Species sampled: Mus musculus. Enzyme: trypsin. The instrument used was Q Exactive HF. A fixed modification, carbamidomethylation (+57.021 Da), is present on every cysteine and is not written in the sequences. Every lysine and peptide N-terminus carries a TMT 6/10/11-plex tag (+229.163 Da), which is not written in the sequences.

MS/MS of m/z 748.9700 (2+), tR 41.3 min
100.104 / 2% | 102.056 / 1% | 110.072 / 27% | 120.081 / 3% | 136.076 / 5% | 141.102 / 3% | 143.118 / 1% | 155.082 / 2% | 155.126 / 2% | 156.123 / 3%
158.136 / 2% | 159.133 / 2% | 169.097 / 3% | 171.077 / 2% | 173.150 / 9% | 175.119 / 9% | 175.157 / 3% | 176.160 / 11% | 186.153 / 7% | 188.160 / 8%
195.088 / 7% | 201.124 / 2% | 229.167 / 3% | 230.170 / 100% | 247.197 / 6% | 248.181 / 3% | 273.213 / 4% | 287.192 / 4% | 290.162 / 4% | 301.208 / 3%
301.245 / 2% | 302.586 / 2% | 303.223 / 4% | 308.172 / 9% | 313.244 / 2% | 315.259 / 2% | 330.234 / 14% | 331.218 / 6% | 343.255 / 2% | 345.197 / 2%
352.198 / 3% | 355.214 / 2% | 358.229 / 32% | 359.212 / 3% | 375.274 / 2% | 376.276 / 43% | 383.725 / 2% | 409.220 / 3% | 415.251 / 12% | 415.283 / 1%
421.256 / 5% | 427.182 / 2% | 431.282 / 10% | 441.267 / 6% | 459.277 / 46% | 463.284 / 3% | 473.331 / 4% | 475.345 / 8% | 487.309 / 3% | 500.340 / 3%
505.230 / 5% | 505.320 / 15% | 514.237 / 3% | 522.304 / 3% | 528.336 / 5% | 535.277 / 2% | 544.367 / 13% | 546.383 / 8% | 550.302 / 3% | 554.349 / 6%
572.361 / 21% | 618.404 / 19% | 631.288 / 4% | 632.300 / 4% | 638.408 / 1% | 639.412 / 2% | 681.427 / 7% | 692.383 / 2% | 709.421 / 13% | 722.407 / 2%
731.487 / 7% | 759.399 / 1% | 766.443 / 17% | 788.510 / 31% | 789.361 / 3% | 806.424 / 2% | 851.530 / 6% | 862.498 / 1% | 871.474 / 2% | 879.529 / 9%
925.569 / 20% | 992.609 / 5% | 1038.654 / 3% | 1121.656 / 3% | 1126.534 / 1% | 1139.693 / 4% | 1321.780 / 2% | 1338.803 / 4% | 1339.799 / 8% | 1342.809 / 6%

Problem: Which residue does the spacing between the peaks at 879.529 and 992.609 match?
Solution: With a residue mass of 113.084, leucine or isoleucine (L/I) matches the gap of 113.080.

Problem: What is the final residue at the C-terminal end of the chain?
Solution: Lysine, i.e. K.

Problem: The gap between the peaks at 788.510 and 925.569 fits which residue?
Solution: The spacing comes out at 137.059. That corresponds to histidine (H), residue mass 137.059.

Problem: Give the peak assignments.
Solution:
230.170: tag ion
459.277: b2
376.276: y1
358.229: b1
788.510: y5
110.072: immonium H
572.361: b3
925.569: y6
618.404: y3
766.443: b5
505.320: y2
330.234: a1
544.367: a3
709.421: b4
431.282: a2
879.529: b6
308.172: internal IHG
681.427: a4
195.088: internal HG
731.487: y4
441.267: b2-H2O
554.349: b3-H2O
851.530: a6
421.256: internal IHGI
992.609: b7
1139.693: y8
352.198: internal TIH
1038.654: y7
463.284: y6++
487.309: y2-H2O
409.220: internal TIHG
1121.656: b8
383.725: b5++
355.214: b4++
862.498: b6-NH3
102.056: immonium E

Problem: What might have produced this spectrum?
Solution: QTIHGILEK
Conf.: 99%